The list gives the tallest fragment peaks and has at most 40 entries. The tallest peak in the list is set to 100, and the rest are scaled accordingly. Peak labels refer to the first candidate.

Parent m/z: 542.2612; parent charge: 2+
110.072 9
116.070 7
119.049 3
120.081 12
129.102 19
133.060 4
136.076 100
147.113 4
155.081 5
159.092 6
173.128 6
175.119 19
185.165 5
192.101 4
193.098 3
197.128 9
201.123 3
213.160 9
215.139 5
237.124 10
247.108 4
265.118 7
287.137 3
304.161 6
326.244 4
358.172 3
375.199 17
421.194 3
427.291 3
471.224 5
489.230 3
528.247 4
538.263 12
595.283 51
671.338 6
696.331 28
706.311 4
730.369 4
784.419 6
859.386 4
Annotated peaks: y1 = 175.119, y2 = 304.161, y3 = 375.199, y4 = 538.263, y5 = 595.283, y6 = 696.331, y7 = 859.386, b4 = 489.230, y2-17 = 287.137, y3-17 = 358.172, y7-18^2+ = 421.194, b4-18 = 471.224, b5-18 = 528.247, a2 = 197.128, internal YT-28 = 237.124, internal YT-18 = 247.108, internal YT = 265.118, immonium Y = 136.076
Assignment: (pyro)-QLYTGYAER
Probability correct: 0.99
Modifications: cyclisation to pyroglutamate on the N-terminus
Calculated monoisotopic mass: 1082.5033 Da
Error: +4.2 ppm
Observed mass: 1082.508 Da
Stretches of unproven order: Q1-L2

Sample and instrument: Digestion of the proteins employed trypsin. Data were collected with HCD fragmentation on Q Exactive.